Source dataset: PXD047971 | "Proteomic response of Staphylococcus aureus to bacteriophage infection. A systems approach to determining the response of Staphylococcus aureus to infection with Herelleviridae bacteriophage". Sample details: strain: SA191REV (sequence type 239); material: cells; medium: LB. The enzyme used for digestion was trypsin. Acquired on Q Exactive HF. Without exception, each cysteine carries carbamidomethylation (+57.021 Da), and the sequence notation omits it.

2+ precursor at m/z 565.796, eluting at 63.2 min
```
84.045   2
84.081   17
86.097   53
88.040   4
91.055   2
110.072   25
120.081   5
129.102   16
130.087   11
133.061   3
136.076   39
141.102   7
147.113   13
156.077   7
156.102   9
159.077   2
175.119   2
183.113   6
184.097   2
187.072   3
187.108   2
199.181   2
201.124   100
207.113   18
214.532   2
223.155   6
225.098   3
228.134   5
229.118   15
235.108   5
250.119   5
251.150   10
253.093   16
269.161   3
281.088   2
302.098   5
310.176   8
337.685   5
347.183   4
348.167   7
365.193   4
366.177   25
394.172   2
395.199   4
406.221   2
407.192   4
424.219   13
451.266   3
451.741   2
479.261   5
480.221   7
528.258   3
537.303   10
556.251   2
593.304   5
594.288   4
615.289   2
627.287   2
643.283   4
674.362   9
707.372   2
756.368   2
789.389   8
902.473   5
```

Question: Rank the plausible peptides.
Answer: DIIN[Deamidated]HLNYK
How sure: 99%
Other contenders: none found

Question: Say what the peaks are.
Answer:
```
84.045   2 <?>
84.081   17 <Imm-K-NH3>
86.097   53 <Imm-L/I>
88.040   4 <a1>
91.055   2 <?>
110.072   25 <Imm-H>
120.081   5 <?>
129.102   16 <y1-H2O>
130.087   11 <y1-NH3>
133.061   3 <?>
136.076   39 <Imm-Y>
141.102   7 <?>
147.113   13 <y1>
156.077   7 <?>
156.102   9 <?>
159.077   2 <?>
175.119   2 <?>
183.113   6 <?>
184.097   2 <?>
187.072   3 <?>
187.108   2 <?>
199.181   2 <?>
201.124   100 <a2>
207.113   18 <?>
214.532   2 <?>
223.155   6 <HL-CO internal>
225.098   3 <N[Deamidated]H-CO internal>
228.134   5 <LN internal>
229.118   15 <b2>
235.108   5 <?>
250.119   5 <?>
251.150   10 <HL internal>
253.093   16 <N[Deamidated]H internal>
269.161   3 <?>
281.088   2 <?>
302.098   5 <?>
310.176   8 <y2>
337.685   5 <y5++>
347.183   4 <?>
348.167   7 <?>
365.193   4 <HLN internal>
366.177   25 <IN[Deamidated]H internal>
394.172   2 <?>
395.199   4 <y6++>
406.221   2 <?>
407.192   4 <y3-NH3>
424.219   13 <y3>
451.266   3 <?>
451.741   2 <y7++>
479.261   5 <IIN[Deamidated]H internal>
480.221   7 <N[Deamidated]HLN internal>
528.258   3 <HLNY internal>
537.303   10 <y4>
556.251   2 <?>
593.304   5 <?>
594.288   4 <b5>
615.289   2 <?>
627.287   2 <?>
643.283   4 <?>
674.362   9 <y5>
707.372   2 <b6>
756.368   2 <?>
789.389   8 <y6>
902.473   5 <y7>
```

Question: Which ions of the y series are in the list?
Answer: y1, y2, y3, y4, y5, y6 and y7.

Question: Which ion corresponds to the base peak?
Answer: The ion a2 accounts for m/z 201.124: the first 2 residues (DI), charge 1+, minus CO.

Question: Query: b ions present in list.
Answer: b2, b5 and b6.

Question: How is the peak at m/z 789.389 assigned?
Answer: Peak m/z 789.389 -> y6: the last 6 residues (NHLNYK), charge 1+.